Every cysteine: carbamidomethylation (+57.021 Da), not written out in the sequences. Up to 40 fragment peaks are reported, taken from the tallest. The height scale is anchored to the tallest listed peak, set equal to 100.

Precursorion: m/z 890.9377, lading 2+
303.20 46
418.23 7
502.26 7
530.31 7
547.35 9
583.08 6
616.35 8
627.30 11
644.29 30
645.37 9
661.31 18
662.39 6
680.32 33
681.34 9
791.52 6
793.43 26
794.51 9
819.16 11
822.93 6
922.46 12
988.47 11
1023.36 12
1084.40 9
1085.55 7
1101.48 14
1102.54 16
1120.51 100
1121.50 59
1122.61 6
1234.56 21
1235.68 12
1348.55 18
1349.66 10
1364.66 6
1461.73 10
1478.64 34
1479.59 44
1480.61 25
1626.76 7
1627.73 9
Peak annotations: 303.20 y2, 418.23 y3, 530.31 b4-NH3, 547.35 b4, 644.29 b5-NH3, 645.37 b5-NH3+i, 661.31 b5, 680.32 y5, 681.34 y5+i, 793.43 y6, 794.51 y6+i, 922.46 y7, 988.47 b8, 1023.36 y8, 1084.40 b9-NH3, 1085.55 b9-NH3+i, 1101.48 b9, 1102.54 y9-H2O, 1120.51 y9, 1121.50 y9+i, 1234.56 y10, 1235.68 y10+i, 1348.55 y11, 1349.66 y11+i, 1461.73 b12-NH3 or y12-H2O, 1478.64 b12, 1479.59 y12, 1480.61 y12+i, 1626.76 y13, 1627.73 y13+i
Candidates, best first: {"[Delta:H(2)C(2)]-KFMNNPTEIYVDQR": "90%"}
Modified residues: an acetaldehyde adduct on the N-terminus
Calculated mass: 1779.8614 Da
Intensity explained: 90%
Protein: RNA helicase (TCDM_04204, V5B1V6)
Position in protein: 237-250
Neutral mass: 1779.861 Da
Order not fixed by the main ion series: Y10-V11, Q13-R14

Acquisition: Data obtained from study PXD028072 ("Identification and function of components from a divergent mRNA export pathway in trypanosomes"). Derived from Trypanosoma cruzi Dm28c. Sample details: strain: Dm28c; treatment: pull-down bait TcSub2. Enzyme used for proteolysis: trypsin. For these measurements the instrument was LTQ Orbitrap XL ETD. Fragment m/z values are accurate only to about 0.5.